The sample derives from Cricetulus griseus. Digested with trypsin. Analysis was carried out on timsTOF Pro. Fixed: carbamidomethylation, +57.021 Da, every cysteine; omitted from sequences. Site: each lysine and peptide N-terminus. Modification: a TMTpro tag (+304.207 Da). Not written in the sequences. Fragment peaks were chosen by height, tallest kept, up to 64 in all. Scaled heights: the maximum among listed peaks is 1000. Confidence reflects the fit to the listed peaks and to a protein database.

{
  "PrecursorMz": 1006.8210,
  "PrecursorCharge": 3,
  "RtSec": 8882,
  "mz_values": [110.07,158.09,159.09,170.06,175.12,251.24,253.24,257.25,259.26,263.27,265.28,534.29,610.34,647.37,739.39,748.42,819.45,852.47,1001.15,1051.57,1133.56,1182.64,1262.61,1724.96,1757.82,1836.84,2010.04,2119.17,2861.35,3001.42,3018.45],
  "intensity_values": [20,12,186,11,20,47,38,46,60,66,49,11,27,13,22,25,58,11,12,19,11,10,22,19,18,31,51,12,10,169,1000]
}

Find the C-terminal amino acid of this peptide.
It is arginine (R).

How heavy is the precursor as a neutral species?
3017.441 Da, which is the difference m/z − 1.00728 multiplied by 3.

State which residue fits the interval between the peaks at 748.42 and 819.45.
Peak-to-peak difference 71.03; matches alanine (A), residue mass 71.04.

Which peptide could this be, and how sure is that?
NDITAWQECVNNSMAQLEHQAVR, almost certain

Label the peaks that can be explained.
3018.45 (p); 159.09 (imm(W)); 819.45 (b5); 1836.84 (b13); 610.34 (y5); 748.42 (b4); 1262.61 (b8); 739.39 (y6); 175.12 (y1); 110.07 (imm(H)); 1051.57 (y9); 647.37 (b3); 1001.15 (p-NH3^3); 158.09 (y1-NH3); 852.47 (y7); 534.29 (b2)

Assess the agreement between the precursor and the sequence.
From the calculated m/z, 1006.8209, an error of +0.1 ppm follows.